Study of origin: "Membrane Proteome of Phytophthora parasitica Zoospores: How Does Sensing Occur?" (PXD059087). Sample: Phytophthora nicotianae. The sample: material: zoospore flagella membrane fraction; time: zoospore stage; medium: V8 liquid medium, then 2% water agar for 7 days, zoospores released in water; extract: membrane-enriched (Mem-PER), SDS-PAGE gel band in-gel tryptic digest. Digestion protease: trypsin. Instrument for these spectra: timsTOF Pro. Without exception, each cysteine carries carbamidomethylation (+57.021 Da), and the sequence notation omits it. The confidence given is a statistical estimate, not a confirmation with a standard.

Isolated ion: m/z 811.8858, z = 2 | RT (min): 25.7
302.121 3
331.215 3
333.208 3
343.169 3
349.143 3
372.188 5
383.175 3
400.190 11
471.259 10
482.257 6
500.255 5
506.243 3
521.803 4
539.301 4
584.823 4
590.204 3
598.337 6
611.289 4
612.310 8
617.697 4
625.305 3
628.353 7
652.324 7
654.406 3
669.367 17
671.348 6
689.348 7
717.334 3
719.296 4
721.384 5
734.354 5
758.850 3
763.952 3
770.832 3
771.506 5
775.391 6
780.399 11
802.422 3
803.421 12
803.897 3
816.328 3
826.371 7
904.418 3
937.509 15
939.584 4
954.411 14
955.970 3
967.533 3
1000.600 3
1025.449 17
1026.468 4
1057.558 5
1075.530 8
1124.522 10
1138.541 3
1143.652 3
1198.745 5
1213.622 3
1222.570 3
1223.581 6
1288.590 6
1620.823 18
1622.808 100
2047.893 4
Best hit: ADNVVVAEVDADN[Deamidated]YK (unlikely, 25%)
Annotated peaks: 954.411 y8+ | 1025.449 y9+ | 1124.522 y10+ | 1223.581 y11+ | 612.310 y11++ | 400.190 b4+ | 669.367 b7+ | 652.324 b7-NH3+ | 780.399 b8-H2O+ | 372.188 a4+